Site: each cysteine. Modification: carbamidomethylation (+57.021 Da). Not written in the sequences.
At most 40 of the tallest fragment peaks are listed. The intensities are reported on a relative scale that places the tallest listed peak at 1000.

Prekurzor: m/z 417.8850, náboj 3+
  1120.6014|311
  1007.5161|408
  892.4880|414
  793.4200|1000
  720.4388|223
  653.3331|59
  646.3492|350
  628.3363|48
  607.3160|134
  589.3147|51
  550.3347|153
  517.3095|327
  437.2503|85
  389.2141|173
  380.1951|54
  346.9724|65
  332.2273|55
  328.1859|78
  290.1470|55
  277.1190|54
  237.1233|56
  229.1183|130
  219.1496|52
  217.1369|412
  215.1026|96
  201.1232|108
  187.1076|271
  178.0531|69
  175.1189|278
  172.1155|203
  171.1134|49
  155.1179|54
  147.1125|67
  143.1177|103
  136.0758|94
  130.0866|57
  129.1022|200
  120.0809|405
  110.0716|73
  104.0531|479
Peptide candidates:
#1 MLDVFEKVDR (confident, 99%)
Formula: C55H90N14O17S
Error: +0.2 ppm
Explained intensity: 73%
Bonds covered: 9 of 9
Observed mass: 1250.633 Da
Annotated peaks: y6 793.4200, M immonium 104.0531, y7 892.4880, a2 217.1369, y8 1007.5161, F immonium 120.0809, y5 646.3492, y4 517.3095, y9 1120.6014, y1 175.1189, internal DV-28 187.1076, y3 389.2141, internal LD 229.1183, internal LD-28 201.1232, internal DV 215.1026, internal LDV 328.1859, y2 290.1470, internal FE 277.1190, y5-18 628.3363

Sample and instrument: Proteolytic enzyme: trypsin. Peaks come from MaxQuant's processed lists, in which most multiply charged fragments are given as 1+.